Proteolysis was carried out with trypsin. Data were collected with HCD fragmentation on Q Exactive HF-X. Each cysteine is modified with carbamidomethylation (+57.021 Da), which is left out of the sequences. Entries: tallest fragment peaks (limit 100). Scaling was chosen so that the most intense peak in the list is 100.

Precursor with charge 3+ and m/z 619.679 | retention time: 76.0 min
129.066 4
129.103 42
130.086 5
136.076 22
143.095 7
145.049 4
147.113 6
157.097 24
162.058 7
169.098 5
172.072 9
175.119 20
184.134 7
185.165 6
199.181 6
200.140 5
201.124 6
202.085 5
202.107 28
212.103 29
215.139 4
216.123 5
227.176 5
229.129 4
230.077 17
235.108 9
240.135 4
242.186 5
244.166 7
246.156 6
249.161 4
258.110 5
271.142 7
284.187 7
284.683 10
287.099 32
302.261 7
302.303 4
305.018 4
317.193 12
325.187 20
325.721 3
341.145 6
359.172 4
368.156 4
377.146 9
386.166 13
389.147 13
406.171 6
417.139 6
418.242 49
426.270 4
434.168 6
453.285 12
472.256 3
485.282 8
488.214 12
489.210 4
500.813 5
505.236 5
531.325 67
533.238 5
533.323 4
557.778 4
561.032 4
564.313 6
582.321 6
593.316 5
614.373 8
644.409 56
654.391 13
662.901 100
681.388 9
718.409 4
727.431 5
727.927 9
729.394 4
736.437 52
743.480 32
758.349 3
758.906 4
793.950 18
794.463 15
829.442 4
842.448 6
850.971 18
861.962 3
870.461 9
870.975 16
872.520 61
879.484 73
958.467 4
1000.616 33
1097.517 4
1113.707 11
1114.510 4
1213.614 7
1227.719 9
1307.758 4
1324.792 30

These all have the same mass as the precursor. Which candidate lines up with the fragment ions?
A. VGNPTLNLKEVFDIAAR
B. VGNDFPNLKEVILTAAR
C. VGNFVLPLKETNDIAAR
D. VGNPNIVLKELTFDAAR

B

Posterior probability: 0.99
Annotated peaks:
- y1 +R, 175.119
- y2 +A, 246.156
- y3 +A, 317.193
- y4 +T, 418.242
- y5 +L, 531.325
- y6 +I, 644.409
- y7 +V, 743.480
- y8 +E, 872.520
- y9 +K, 1000.616
- y9++, 500.813
- y10 +L, 1113.707
- y11++ +N, 614.373
- y12 +P, 1324.792
- y12++, 662.901
- y13++ +F, 736.437
- y14++ +D, 793.950
- y15++ +N, 850.971
- y16++ +G, 879.484
- b2 +VG, 157.097
- b3 +N, 271.142
- b4 +D, 386.166
- b5 +F, 533.238
- b10++, 557.778
- b11 +V, 1213.614
- y2-NH3, 229.129
- y12-NH3, 1307.758
- y12-NH3++, 654.391
- y13-H2O++, 727.431
- y13-NH3++, 727.927
- y15-NH3++, 842.448
- y16-NH3++, 870.975
- b4-H2O, 368.156
- b10-NH3, 1097.517
- a2, 129.103
- int GN, 172.072
- int IL-CO, 199.181
- int PN, 212.103
- int LT, 215.139
- int IL, 227.176
- int ND, 230.077
- int LK, 242.186
- int GND, 287.099
- int PNL, 325.187
- int FPN, 359.172
- int NDF, 377.146
- int GNDF, 434.168
- int PNLK, 453.285
- int FPNL, 472.256
- int PNLKE, 582.321